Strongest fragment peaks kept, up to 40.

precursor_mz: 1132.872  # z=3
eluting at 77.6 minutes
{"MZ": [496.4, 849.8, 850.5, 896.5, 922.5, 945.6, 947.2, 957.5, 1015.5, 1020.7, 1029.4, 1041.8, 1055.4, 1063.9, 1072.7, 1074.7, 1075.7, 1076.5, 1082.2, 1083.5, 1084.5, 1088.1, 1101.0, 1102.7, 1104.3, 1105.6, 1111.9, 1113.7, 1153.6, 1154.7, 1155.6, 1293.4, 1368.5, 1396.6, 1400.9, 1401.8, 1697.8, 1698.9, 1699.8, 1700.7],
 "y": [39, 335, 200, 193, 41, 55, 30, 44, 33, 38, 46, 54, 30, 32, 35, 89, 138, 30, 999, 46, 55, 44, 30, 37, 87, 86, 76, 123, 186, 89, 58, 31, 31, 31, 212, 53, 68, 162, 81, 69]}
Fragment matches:
957.5 → y9
1153.6 → y11
1088.1 → y20++
1400.9 → y26++
1104.3 → y31+++
922.5 → b9
1029.4 → b19++
496.4 → y5-NH3
1063.9 → b20-H2O++
1113.7 → b21-H2O++
1154.7 → y11 M+1
Peptide call: SGTHTLPVEQGDMQ[Deamidated]GHFSM[Oxidation]SVPVESDIAPVAR [doubtful, 25%]; SGTHTLPVEQGDM[Oxidation]Q[Deamidated]GHFSMSVPVESDIAPVAR [doubtful, 20%]; none of these [tentative, 55%]
Too few site-determining ions to place the modification firmly.

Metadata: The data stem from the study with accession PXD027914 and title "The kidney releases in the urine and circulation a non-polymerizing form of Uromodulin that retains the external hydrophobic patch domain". The sample is from Homo sapiens. Protease: trypsin. The data were collected using CID fragmentation. Fragments were measured at unit resolution, so match them within 0.5 m/z.